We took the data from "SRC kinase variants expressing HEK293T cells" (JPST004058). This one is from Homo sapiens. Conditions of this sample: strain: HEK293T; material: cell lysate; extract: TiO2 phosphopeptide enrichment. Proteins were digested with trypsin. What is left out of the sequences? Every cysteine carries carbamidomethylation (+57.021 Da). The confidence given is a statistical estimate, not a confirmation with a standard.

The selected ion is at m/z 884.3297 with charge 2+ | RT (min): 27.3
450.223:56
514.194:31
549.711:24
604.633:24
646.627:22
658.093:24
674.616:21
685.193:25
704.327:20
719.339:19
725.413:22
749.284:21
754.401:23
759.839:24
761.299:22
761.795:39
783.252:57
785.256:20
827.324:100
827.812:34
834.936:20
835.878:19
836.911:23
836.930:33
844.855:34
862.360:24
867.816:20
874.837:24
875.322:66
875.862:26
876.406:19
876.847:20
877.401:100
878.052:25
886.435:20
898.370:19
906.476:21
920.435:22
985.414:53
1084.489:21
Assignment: DMGY[Phospho]HVSMMADSTSR
Estimated confidence: 0.90
Molecular formula: C67H107N20O28PS3
Theoretical neutral mass: 1766.6463 Da
Precursor mass error: -0.8 ppm
Share of listed intensity explained: 27%
Bonds covered: 5 of 14
Source protein: V-type proton ATPase catalytic subunit A (ATP6V1A, P38606)
Precursor neutral mass: 1766.645 Da
Order taken from the database: D1-M2, G3-H5, M8-D11, S12-R15
Interpreted peaks: y4 = 450.223, y13++ = 761.299, y13++ M+1 = 761.795, b6 = 783.252, precursor-H2O++ = 875.322, y8 = 898.370, y9 = 985.414, y10 = 1084.489